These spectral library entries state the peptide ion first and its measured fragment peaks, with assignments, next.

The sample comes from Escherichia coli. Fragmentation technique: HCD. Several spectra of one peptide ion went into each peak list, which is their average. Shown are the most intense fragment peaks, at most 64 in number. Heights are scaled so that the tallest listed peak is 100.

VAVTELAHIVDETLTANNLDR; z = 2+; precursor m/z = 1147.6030
171.114 9 b2
175.120 41 y1
183.151 4
201.125 6 int VT
209.105 4 int AH
223.157 4 int HI-CO
251.152 6 int HI
270.183 5 b3
290.148 4 y2
353.221 4 b4-H2O
371.233 5 b4
383.195 6
401.206 10 int AVTE
415.221 5 int TELA
428.217 10
482.265 8 b5-H2O
496.280 7
500.275 13 b5
517.277 8 y4
567.319 8
568.332 5
571.313 4
585.328 20
595.348 7 b6-H2O
613.360 14 b6
631.321 10 y5
666.385 9 b7-H2O
684.398 19 b7
702.357 14 y6
722.386 4
793.463 16 a8
803.408 20 y7
805.916 18 y14++
821.456 57 b8
841.437 7 y15++
897.979 7 y16++
906.547 6 a9
916.496 12 y8
934.542 50 b9
962.500 5 y17++
1013.021 11 y18++
1017.538 18 y9
1022.571 10
1033.612 21 b10
1062.550 11 y19++
1098.085 5 y20++
1125.598 5
1129.581 6
1130.590 6
1138.612 22 precursor-H2O++
1139.104 36 precursor-NH3++
1261.612 41 y11
1277.685 10 b12
1343.673 5
1360.681 100 y12
1378.734 5 b13
1473.766 58 y13
1491.815 5 b14
1592.852 5 b15
1593.832 6 b15 isotope
1610.823 62 y14
1681.864 35 y15
1794.949 10 y16
2120.105 9 b20
Match confidence: very strong

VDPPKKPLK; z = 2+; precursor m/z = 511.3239
72.081 10 imm V
74.061 5
84.045 2
84.081 5 imm K-NH3
86.097 5 imm L/I
101.071 3
102.055 1
110.072 3
120.081 6
129.102 13 y1-H2O
130.086 4 y1-NH3
136.076 3
147.113 8 y1
169.097 4
175.119 2
185.092 2
187.108 8 a2
215.102 9 b2
323.207 1 int PPK
331.223 2
340.229 2
346.744 3
355.749 8 y6++
357.249 4 y3
395.271 23
404.276 100 y7++
452.784 1 y8-H2O++
461.789 4 y8++
485.345 2 y4
564.386 1 int PKKPL
613.439 2 y5
661.439 5 int PPKKPL
679.449 4
692.481 2
710.492 16 y6
789.532 1
807.544 15 y7
Match confidence: very strong